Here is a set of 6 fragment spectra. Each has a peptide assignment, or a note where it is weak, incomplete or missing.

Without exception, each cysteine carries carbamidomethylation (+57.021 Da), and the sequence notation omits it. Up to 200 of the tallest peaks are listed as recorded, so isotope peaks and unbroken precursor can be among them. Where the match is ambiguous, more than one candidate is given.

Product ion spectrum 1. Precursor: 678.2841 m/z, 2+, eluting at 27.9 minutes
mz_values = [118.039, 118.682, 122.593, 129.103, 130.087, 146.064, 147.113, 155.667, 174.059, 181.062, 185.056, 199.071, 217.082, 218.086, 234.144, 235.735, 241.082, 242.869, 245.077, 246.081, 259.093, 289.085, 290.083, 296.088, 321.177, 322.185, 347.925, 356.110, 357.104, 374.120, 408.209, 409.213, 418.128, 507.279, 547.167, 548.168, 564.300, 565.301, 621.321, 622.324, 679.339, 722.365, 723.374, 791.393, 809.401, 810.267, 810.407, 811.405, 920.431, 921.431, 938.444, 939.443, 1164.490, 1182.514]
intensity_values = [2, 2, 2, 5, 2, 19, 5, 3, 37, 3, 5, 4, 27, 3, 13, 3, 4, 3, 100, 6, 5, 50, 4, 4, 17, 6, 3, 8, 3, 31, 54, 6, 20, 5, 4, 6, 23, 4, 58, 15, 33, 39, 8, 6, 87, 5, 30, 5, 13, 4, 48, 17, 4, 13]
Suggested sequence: (+42.01)-MDEESTGGVSSSK
Estimated probability: 99%
Cleavages seen: 12 of 12 | From protein: XK-related protein 3 (XKR3, Q5GH77)
Peak labels: 147.11 -> y1 | 234.14 -> y2 | 321.18 -> y3 | 408.21 -> y4 | 507.28 -> y5 | 564.30 -> y6 | 621.32 -> y7 | 722.37 -> y8 | 809.40 -> y9 | 938.44 -> y10 | 1182.51 -> y12 | 174.06 -> b1 | 289.09 -> b2 | 418.13 -> b3 | 547.17 -> b4 | 129.10 -> y1-H2O | 130.09 -> y1-NH3 | 791.39 -> y9-H2O | 920.43 -> y10-H2O | 146.06 -> a1 | 199.07 -> internal ES-H2O | 217.08 -> internal ES | 241.08 -> internal EE-H2O | 245.08 -> internal DE | 259.09 -> internal EE | 356.11 -> internal DEE-H2O | 374.12 -> internal DEE | 218.09 -> internal ES isotope | 246.08 -> internal DE isotope | 409.21 -> y4 isotope | 565.30 -> y6 isotope | 622.32 -> y7 isotope | 723.37 -> y8 isotope | 810.41 -> y9 isotope | 811.41 -> y9 2nd isotope | 921.43 -> y10-H2O isotope | 939.44 -> y10 isotope

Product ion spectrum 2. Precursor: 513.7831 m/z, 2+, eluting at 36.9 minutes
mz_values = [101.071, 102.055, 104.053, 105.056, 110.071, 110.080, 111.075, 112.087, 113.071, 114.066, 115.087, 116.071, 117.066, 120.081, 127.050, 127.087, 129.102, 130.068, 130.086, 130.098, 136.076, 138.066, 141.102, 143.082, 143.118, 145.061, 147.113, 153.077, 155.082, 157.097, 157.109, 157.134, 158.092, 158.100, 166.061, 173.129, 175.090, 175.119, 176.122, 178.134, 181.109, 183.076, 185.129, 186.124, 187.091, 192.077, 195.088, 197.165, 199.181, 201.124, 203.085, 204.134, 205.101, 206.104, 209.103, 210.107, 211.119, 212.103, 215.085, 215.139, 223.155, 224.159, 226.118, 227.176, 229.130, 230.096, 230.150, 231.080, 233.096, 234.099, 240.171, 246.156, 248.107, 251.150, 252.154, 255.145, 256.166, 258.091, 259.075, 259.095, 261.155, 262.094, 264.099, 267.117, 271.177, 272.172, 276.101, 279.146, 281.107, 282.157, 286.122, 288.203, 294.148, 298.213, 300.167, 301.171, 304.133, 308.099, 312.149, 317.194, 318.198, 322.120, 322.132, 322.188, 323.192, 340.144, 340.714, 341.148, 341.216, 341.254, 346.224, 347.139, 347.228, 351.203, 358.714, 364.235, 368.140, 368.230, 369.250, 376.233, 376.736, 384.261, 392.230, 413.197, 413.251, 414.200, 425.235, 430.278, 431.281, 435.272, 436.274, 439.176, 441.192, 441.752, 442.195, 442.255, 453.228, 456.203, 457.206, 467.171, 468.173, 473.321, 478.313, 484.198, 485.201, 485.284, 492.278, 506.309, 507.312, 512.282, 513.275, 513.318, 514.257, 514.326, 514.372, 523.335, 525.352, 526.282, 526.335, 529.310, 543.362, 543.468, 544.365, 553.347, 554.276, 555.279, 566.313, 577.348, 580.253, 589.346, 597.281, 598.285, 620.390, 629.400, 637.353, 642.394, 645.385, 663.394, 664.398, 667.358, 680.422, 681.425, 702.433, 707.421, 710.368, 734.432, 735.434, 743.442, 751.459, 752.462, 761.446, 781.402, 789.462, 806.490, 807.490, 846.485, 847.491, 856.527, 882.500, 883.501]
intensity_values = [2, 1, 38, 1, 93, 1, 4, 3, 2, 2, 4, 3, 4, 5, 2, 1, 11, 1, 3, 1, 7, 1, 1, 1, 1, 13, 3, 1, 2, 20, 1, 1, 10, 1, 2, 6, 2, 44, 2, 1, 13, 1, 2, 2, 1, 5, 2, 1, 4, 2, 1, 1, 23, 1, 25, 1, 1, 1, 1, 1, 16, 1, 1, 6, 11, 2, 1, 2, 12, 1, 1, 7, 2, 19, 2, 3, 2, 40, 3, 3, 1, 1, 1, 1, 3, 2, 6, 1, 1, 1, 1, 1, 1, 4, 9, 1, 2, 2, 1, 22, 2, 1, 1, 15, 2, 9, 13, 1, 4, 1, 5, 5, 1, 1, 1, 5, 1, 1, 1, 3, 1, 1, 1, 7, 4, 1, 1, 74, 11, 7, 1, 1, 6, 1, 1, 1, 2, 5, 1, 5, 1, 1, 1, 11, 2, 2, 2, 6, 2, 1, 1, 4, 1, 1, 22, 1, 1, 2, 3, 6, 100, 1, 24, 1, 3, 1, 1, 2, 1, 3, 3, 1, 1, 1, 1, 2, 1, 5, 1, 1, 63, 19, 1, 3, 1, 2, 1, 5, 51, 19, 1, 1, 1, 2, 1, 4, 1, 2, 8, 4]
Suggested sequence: (+43.01)-TMAHLLAAR
Estimated probability: 99%
Cleavages seen: 8 of 8 | From protein: Protein FAM98B (FAM98B, Q52LJ0)
Peak labels: 175.12 -> y1 | 246.16 -> y2 | 317.19 -> y3 | 430.28 -> y4 | 543.36 -> y5 | 680.42 -> y6 | 340.71 -> y6 2+ | 751.46 -> y7 | 376.23 -> y7 2+ | 882.50 -> y8 | 441.75 -> y8 2+ | 145.06 -> b1 | 276.10 -> b2 | 347.14 -> b3 | 484.20 -> b4 | 597.28 -> b5 | 710.37 -> b6 | 781.40 -> b7 | 157.11 -> y1-H2O | 158.09 -> y1-NH3 | 229.13 -> y2-NH3 | 300.17 -> y3-NH3 | 413.25 -> y4-NH3 | 526.34 -> y5-NH3 | 663.39 -> y6-NH3 | 734.43 -> y7-NH3 | 258.09 -> b2-H2O | 117.07 -> a1 | 248.11 -> a2 | 456.20 -> a4 | 115.09 -> internal AA-CO | 143.08 -> internal AA | 157.13 -> internal LA-CO | 175.09 -> internal MA-CO | 181.11 -> internal AH-CO | 185.13 -> internal LA | 199.18 -> internal LL-CO | 203.09 -> internal MA | 209.10 -> internal AH | 223.16 -> internal HL-CO | 227.18 -> internal LL | 251.15 -> internal HL | 256.17 -> internal LAA | 298.21 -> internal LLA | 322.19 -> internal AHL | 340.14 -> internal MAH | 364.24 -> internal HLL | 369.25 -> internal LLAA | 435.27 -> internal AHLL | 453.23 -> internal MAHL | 104.05 -> imm M | 110.07 -> imm H | 112.09 -> imm R-NH3 | 105.06 -> imm M isotope | 111.08 -> imm H isotope | 176.12 -> y1 isotope | 210.11 -> internal AH isotope | 224.16 -> internal HL-CO isotope | 252.15 -> internal HL isotope | 259.10 -> b2-H2O isotope | 301.17 -> y3-NH3 isotope | 318.20 -> y3 isotope | 323.19 -> internal AHL isotope | 341.15 -> internal MAH isotope | 341.22 -> y6 2+ isotope | 376.74 -> y7 2+ isotope | 431.28 -> y4 isotope | 436.27 -> internal AHLL isotope | 442.26 -> y8 2+ isotope | 457.21 -> a4 isotope | 485.20 -> b4 isotope | 544.37 -> y5 isotope | 598.29 -> b5 isotope | 664.40 -> y6-NH3 isotope | 681.43 -> y6 isotope | 735.43 -> y7-NH3 isotope | 752.46 -> y7 isotope | 883.50 -> y8 isotope

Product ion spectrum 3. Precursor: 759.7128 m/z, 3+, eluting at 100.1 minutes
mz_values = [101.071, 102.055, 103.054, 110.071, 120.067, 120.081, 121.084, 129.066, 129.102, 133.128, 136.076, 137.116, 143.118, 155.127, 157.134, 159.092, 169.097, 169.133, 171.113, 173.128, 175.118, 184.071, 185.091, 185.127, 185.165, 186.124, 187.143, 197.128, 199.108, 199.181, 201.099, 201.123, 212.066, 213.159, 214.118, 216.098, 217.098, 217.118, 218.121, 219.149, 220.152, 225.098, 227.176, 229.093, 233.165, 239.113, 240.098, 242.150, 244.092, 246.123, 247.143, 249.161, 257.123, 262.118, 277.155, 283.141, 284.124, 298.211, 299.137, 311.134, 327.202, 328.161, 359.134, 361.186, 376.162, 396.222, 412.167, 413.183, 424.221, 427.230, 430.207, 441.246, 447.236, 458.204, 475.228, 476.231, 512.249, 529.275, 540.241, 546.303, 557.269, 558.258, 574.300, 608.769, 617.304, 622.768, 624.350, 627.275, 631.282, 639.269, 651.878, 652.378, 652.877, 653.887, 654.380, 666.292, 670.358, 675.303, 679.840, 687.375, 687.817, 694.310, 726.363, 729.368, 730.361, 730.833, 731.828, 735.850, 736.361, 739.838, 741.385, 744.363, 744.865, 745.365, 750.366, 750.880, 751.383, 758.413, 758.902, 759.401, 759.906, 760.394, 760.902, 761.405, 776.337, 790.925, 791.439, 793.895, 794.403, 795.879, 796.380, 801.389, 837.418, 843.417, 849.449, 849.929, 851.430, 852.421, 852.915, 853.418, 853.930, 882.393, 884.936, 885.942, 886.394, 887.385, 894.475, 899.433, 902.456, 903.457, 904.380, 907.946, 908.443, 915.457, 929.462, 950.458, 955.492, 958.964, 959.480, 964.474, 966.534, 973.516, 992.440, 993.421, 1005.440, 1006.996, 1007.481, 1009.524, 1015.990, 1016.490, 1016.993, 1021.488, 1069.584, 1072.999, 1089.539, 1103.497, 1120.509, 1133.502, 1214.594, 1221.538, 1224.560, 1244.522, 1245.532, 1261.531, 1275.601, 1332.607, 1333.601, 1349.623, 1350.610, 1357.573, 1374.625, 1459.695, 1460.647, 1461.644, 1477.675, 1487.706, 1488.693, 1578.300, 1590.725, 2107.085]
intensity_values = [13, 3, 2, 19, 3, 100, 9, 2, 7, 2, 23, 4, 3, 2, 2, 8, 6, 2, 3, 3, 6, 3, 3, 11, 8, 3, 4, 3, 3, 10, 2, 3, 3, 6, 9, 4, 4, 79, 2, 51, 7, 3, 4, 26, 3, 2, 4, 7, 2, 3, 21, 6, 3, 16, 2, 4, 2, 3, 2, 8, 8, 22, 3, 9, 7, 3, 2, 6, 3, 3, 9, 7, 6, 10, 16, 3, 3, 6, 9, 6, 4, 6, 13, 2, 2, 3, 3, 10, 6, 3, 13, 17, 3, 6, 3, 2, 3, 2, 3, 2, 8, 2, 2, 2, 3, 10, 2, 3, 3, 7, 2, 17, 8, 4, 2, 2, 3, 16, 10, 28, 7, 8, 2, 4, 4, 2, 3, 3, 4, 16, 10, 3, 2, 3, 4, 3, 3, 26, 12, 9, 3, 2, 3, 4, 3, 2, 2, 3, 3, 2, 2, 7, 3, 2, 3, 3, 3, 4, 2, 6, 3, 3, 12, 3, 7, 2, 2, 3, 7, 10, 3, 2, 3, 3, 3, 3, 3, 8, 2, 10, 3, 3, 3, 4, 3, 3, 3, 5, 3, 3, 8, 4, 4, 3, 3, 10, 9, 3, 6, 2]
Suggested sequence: VFNNVLLQQTQHLDSHGEPT
Estimated probability: 99%
Cleavages seen: 15 of 19 | From protein: Nck-associated protein 1 (NCKAP1, Q9Y2A7)
Peak labels: 120.07 -> y1 | 217.12 -> y2 | 540.24 -> y5 | 627.28 -> y6 | 992.44 -> y9 | 1120.51 -> y10 | 1221.54 -> y11 | 1349.62 -> y12 | 675.30 -> y12 2+ | 1477.68 -> y13 | 1590.73 -> y14 | 795.88 -> y14 2+ | 852.42 -> y15 2+ | 958.96 -> y17 2+ | 1015.99 -> y18 2+ | 1089.54 -> y19 2+ | 247.14 -> b2 | 361.19 -> b3 | 475.23 -> b4 | 574.30 -> b5 | 687.38 -> b6 | 102.06 -> y1-H2O | 199.11 -> y2-H2O | 666.29 -> y12-H2O 2+ | 1460.65 -> y13-NH3 | 730.83 -> y13-NH3 2+ | 843.42 -> y15-H2O 2+ | 950.46 -> y17-NH3 2+ | 1007.00 -> y18-H2O 2+ | 1007.48 -> y18-NH3 2+ | 458.20 -> b4-NH3 | 557.27 -> b5-NH3 | 670.36 -> b6-NH3 | 929.46 -> b16-NH3 2+ | 219.15 -> a2 | 447.24 -> a4 | 546.30 -> a5 | 185.17 -> internal VL-CO | 186.12 -> internal NV-CO | 199.18 -> internal LL-CO | 201.10 -> internal NN-CO | 213.16 -> internal VL | 214.12 -> internal NV | 225.10 -> internal SH | 227.18 -> internal LL | 229.09 -> internal NN | 242.15 -> internal LQ | 257.12 -> internal QQ | 262.12 -> internal FN | 284.12 -> internal GEP | 327.20 -> internal NVL | 328.16 -> internal NNV | 376.16 -> internal FNN | 441.25 -> internal NNVL | 101.07 -> imm Q | 110.07 -> imm H | 120.08 -> imm F | 121.08 -> imm F isotope | 218.12 -> y2 isotope | 220.15 -> a2 isotope | 476.23 -> b4 isotope | 796.38 -> y14 2+ isotope | 852.92 -> y15 2+ isotope | 853.42 -> y15 2+ 2nd isotope | 1016.49 -> y18 2+ isotope | 1016.99 -> y18 2+ 2nd isotope | 1461.64 -> y13-NH3 isotope

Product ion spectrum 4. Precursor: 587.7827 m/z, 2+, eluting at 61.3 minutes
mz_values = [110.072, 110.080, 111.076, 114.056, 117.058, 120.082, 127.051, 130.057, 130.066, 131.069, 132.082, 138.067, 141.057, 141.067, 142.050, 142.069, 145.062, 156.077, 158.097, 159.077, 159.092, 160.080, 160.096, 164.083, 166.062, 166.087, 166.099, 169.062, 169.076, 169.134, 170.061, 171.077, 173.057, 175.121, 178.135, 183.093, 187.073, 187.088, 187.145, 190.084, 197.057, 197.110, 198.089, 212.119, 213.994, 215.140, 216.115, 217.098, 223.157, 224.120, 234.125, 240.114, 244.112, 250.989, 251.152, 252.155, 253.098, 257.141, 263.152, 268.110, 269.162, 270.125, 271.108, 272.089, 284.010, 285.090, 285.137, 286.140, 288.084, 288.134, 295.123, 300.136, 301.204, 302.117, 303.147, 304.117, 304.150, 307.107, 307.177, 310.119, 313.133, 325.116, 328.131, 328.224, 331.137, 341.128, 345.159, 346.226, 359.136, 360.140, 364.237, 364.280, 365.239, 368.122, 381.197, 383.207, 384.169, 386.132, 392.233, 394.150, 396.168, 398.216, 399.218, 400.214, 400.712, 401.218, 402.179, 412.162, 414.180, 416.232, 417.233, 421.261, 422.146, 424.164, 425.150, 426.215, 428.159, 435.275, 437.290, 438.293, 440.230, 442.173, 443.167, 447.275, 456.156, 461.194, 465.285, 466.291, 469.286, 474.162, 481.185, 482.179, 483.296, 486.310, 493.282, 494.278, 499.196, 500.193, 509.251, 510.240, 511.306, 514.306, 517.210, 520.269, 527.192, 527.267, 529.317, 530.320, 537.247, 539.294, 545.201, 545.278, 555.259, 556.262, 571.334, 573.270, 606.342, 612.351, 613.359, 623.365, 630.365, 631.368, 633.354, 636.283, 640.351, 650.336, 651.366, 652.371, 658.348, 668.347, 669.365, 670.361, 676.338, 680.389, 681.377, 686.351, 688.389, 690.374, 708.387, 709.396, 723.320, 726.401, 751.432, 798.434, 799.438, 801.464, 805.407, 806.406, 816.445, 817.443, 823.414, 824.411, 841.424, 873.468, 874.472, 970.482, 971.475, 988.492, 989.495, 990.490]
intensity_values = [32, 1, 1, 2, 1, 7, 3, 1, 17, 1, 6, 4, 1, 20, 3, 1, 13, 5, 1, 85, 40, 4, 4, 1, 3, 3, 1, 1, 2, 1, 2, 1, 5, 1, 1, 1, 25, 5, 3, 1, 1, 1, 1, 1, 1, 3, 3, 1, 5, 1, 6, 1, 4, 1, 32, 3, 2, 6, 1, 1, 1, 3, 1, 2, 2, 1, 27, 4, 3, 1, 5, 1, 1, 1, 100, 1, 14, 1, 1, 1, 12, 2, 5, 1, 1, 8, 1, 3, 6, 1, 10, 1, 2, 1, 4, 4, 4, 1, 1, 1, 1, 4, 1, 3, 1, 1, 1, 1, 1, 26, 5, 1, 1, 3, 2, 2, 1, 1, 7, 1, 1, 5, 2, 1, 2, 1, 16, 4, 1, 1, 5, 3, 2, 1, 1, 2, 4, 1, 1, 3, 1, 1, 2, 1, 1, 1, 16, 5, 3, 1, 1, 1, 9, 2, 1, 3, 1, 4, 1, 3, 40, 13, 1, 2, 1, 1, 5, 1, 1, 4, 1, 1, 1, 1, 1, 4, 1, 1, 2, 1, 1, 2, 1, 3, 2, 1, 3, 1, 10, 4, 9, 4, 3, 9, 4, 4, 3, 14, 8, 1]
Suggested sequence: DAN(+0.98)GWTLLHF
Estimated probability: 99%
Cleavages seen: 8 of 9 | From protein: Ankyrin repeat and SOCS box protein 7 (ASB7, Q9H672)
Peak labels: 166.09 -> y1 | 303.15 -> y2 | 416.23 -> y3 | 529.32 -> y4 | 630.37 -> y5 | 816.45 -> y6 | 873.47 -> y7 | 988.49 -> y8 | 187.07 -> b2 | 545.20 -> b5 | 285.14 -> y2-H2O | 511.31 -> y4-H2O | 612.35 -> y5-H2O | 798.43 -> y6-H2O | 970.48 -> y8-H2O | 169.06 -> b2-H2O | 527.19 -> b5-H2O | 159.08 -> a2 | 517.21 -> a5 | 145.06 -> internal N(+0.98)G-CO | 173.06 -> internal N(+0.98)G | 187.15 -> internal TL-CO | 215.14 -> internal TL | 216.12 -> internal GW-CO | 223.16 -> internal LH-CO | 244.11 -> internal GW | 251.15 -> internal LH | 270.13 -> internal WT-H2O | 288.13 -> internal WT | 328.22 -> internal TLL | 345.16 -> internal GWT | 359.14 -> internal N(+0.98)GW | 364.24 -> internal LLH | 401.22 -> internal WTL | 465.29 -> internal TLLH | 514.31 -> internal WTLL | 110.07 -> imm H | 120.08 -> imm F | 159.09 -> imm W | 111.08 -> imm H isotope | 160.08 -> a2 isotope | 160.10 -> imm W isotope | 252.16 -> internal LH isotope | 286.14 -> y2-H2O isotope | 304.15 -> y2 isotope | 360.14 -> internal N(+0.98)GW isotope | 365.24 -> internal LLH isotope | 417.23 -> y3 isotope | 466.29 -> internal TLLH isotope | 530.32 -> y4 isotope | 613.36 -> y5-H2O isotope | 631.37 -> y5 isotope | 799.44 -> y6-H2O isotope | 817.44 -> y6 isotope | 874.47 -> y7 isotope | 989.50 -> y8 isotope | 990.49 -> y8 2nd isotope

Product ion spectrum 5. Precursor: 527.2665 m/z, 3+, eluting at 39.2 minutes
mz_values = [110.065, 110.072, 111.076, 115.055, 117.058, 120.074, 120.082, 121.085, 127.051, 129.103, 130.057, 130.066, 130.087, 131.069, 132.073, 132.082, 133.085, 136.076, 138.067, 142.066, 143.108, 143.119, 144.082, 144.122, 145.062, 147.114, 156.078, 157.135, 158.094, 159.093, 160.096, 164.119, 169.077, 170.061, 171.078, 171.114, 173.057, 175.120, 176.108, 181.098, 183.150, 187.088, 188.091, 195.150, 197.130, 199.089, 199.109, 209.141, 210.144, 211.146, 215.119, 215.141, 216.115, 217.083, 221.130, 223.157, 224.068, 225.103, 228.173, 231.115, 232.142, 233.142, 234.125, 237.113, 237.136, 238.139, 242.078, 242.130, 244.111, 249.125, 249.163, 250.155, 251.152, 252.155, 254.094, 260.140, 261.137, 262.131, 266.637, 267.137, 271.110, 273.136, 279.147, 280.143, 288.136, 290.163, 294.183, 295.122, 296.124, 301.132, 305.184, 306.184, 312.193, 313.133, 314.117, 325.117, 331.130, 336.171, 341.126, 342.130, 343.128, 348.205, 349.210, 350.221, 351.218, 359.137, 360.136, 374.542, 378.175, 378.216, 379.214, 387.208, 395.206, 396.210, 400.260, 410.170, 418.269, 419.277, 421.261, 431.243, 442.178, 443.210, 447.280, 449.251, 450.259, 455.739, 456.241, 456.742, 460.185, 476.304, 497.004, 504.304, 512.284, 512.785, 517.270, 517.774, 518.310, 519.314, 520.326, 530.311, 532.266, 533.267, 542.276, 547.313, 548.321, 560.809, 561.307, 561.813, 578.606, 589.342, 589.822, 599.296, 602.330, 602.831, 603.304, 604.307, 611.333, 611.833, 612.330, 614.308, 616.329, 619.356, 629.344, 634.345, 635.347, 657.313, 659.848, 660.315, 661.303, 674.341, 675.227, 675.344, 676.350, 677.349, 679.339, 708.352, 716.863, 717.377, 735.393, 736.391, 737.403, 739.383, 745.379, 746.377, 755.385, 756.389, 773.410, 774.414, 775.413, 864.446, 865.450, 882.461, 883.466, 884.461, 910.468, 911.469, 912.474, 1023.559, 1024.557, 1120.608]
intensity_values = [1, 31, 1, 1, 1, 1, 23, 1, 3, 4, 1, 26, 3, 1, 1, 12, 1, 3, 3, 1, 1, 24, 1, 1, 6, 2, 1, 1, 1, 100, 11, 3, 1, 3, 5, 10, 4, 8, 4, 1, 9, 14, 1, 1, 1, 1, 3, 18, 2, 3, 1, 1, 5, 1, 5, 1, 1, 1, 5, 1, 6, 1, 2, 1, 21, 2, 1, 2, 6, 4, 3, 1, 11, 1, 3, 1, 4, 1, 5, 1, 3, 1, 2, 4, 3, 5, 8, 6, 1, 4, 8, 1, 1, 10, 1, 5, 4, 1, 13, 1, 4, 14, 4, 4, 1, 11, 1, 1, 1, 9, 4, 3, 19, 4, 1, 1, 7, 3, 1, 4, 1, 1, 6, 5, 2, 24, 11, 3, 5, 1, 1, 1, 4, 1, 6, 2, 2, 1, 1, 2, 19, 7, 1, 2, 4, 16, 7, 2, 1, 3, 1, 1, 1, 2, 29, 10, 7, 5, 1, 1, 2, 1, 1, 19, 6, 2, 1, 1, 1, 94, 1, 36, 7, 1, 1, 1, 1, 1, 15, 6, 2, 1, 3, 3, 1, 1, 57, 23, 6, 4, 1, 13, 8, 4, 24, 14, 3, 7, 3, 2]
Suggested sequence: DGWTPLHVAAHYGR
Estimated probability: 99%
Cleavages seen: 12 of 13 | From protein: Ankyrin repeat and SOCS box protein 7 (ASB7, Q9H672)
Peak labels: 175.12 -> y1 | 232.14 -> y2 | 395.21 -> y3 | 532.27 -> y4 | 266.64 -> y4 2+ | 603.30 -> y5 | 674.34 -> y6 | 773.41 -> y7 | 387.21 -> y7 2+ | 910.47 -> y8 | 455.74 -> y8 2+ | 1023.56 -> y9 | 512.28 -> y9 2+ | 1120.61 -> y10 | 560.81 -> y10 2+ | 611.33 -> y11 2+ | 173.06 -> b2 | 359.14 -> b3 | 460.19 -> b4 | 158.09 -> y1-NH3 | 378.18 -> y3-NH3 | 657.31 -> y6-NH3 | 756.39 -> y7-NH3 | 602.33 -> y11-H2O 2+ | 341.13 -> b3-H2O | 442.18 -> b4-H2O | 145.06 -> a2 | 143.12 -> internal VA-CO | 171.11 -> internal VA | 181.10 -> internal TP-H2O | 183.15 -> internal PL-CO | 199.11 -> internal TP | 209.14 -> internal HV-CO | 211.15 -> internal PL | 216.12 -> internal GW-CO | 223.16 -> internal LH-CO | 237.14 -> internal HV | 244.11 -> internal GW | 251.15 -> internal LH | 260.14 -> internal WT-CO | 273.14 -> internal HY-CO | 280.14 -> internal AAH | 288.14 -> internal WT | 294.18 -> internal TPL-H2O | 301.13 -> internal HY | 312.19 -> internal TPL | 348.21 -> internal PLH | 350.22 -> internal LHV | 379.21 -> internal HVAA | 421.26 -> internal LHVA | 443.21 -> internal AAHY | 449.25 -> internal TPLH | 518.31 -> internal PLHVA | 110.07 -> imm H | 136.08 -> imm Y | 159.09 -> imm W | 111.08 -> imm H isotope | 144.12 -> internal VA-CO isotope | 160.10 -> imm W isotope | 210.14 -> internal HV-CO isotope | 238.14 -> internal HV isotope | 252.16 -> internal LH isotope | 267.14 -> y4 2+ isotope | 342.13 -> b3-H2O isotope | 349.21 -> internal PLH isotope | 396.21 -> y3 isotope | 450.26 -> internal TPLH isotope | 456.24 -> y8 2+ isotope | 456.74 -> y8 2+ 2nd isotope | 512.79 -> y9 2+ isotope | 533.27 -> y4 isotope | 561.31 -> y10 2+ isotope | 561.81 -> y10 2+ 2nd isotope | 604.31 -> y5 isotope | 611.83 -> y11 2+ isotope | 612.33 -> y11 2+ 2nd isotope | 675.34 -> y6 isotope | 676.35 -> y6 2nd isotope | 677.35 -> y6 3rd isotope | 774.41 -> y7 isotope | 775.41 -> y7 2nd isotope | 911.47 -> y8 isotope | 912.47 -> y8 2nd isotope | 1024.56 -> y9 isotope

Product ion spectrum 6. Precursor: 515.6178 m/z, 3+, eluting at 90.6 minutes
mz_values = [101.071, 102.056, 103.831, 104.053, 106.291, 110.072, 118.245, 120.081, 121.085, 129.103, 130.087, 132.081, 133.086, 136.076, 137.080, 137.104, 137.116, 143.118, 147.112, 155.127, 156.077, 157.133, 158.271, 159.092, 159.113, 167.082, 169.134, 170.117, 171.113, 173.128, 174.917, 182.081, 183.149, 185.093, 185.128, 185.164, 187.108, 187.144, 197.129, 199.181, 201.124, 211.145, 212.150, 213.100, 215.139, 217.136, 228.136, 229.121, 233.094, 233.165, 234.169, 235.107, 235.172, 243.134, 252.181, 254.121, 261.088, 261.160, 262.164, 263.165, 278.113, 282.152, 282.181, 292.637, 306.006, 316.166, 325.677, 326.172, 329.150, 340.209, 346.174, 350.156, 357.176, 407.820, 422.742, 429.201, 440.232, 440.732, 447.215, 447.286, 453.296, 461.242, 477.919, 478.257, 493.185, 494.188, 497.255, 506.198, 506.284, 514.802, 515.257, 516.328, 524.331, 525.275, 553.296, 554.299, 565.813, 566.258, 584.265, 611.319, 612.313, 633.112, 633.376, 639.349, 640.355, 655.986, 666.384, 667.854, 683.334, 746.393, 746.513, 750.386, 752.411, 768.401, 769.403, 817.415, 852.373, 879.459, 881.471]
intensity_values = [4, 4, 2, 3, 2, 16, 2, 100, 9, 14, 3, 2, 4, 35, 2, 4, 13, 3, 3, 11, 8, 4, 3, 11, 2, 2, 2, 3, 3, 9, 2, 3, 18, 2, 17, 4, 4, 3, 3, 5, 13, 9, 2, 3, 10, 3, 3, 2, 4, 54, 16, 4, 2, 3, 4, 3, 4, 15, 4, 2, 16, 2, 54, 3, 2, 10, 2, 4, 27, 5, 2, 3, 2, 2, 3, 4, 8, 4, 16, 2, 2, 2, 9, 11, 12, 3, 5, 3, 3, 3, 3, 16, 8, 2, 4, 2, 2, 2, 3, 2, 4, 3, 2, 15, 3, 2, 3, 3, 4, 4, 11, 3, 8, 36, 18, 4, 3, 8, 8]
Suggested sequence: FNFEKVPVHTLIT
Estimated probability: 55%
Peak labels: 447.29 -> y4 | 102.06 -> y1-H2O | 215.14 -> y2-H2O | 633.38 -> y11-H2O 2+ | 110.07 -> imm H | 120.08 -> imm F | 121.09 -> imm F isotope

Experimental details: Derived from Homo sapiens. Precursor fragmentation: HCD.